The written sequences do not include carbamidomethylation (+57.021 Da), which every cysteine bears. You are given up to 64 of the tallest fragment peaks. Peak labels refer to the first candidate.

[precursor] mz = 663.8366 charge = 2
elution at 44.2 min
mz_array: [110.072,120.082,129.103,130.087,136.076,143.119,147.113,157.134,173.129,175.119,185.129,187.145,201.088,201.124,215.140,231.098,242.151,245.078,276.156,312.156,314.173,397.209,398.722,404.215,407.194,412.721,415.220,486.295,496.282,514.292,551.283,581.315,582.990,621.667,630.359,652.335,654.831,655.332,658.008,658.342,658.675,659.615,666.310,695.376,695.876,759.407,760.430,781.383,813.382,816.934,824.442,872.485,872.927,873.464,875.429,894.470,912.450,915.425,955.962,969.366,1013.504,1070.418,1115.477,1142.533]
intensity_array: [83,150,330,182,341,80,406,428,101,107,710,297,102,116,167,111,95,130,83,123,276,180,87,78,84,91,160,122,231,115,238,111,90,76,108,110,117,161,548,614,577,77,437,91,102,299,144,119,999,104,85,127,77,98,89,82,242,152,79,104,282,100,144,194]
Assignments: 813.38: y(6) | 185.13: b(2) | 666.31: y(5) | 157.13: a(2) | 147.11: y(1) | 129.10: y(1)-H2O | 1013.50: y(8) | 314.17: b(3) | 912.45: y(7) | 551.28: y(4) | 496.28: b(5)-H2O | 1142.53: y(9) | 130.09: y(1)-NH3 | 397.21: b(4)-H2O | 655.33: precursor-H2O^2 isotope | 415.22: b(4) | 120.08: imm F | 486.30: a(5) | 654.83: precursor-H2O^2 | 201.12: TV internal | 514.29: b(5) | 231.10: ET internal | 201.09: AE internal | 173.13: TV-CO internal | 407.19: y(6)^2 | 276.16: y(2) | 404.22: y(3)
Candidate sequences:
1. LAETVFN[Deamidated]FQEK, probability 99%
PTMs: deamidation on N7 | Theoretical neutral mass: 1325.6503 Da | Error: +6.3 ppm | Intensity explained: 53% | Bonds covered: 9 of 10 | Protein match: Cytoplasmic dynein 1 heavy chain 1 (DYNC1H1, Q14204) | Species: Homo sapiens | Order taken from the database: L1-A2

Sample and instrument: The sample derives from Homo sapiens. The digestion used trypsin. The experiment used HCD for fragmentation.